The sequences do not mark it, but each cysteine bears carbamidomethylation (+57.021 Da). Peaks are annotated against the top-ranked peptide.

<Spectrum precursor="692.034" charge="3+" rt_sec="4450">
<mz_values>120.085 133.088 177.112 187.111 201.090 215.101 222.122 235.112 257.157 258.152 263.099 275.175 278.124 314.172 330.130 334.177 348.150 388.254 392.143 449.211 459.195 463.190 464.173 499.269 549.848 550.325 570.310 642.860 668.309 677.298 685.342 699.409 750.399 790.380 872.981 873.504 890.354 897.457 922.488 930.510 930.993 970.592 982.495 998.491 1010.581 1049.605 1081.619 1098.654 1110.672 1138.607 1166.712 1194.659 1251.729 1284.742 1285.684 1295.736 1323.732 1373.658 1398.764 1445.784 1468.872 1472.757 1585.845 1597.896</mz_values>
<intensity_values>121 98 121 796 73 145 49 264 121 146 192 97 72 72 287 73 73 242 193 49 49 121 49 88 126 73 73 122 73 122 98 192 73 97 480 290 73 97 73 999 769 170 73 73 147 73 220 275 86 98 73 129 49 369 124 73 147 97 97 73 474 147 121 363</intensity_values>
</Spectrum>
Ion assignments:
y2	275.18
y3	388.25
y8	970.59
y10	1098.65
y10^2	549.85
y11	1284.74
y11^2	642.86
y12^2	699.41
y13	1468.87
y14	1597.90
y15^2	872.98
y16^2	930.51
b2	215.10
b3	330.13
b6	677.30
b7	790.38
y2-H2O	257.16
y2-NH3	258.15
y10-NH3	1081.62
b4-H2O	459.20
a2	187.11
internal EA	201.09
internal DF	263.10
internal EAI	314.17
internal FEA	348.15
internal DFE	392.14
Sequences that fit:
  DVDFEAIWGAVRDIVLQK, very high
PTMs: none
Chemical formula: C95H148N24O28
Monoisotopic mass: 2073.0895 Da
Share of listed intensity explained: 59%
Stretches of unproven order: D1-V2, G9-A10, V11-V15, Q17-K18

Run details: Digestion of the proteins employed trypsin.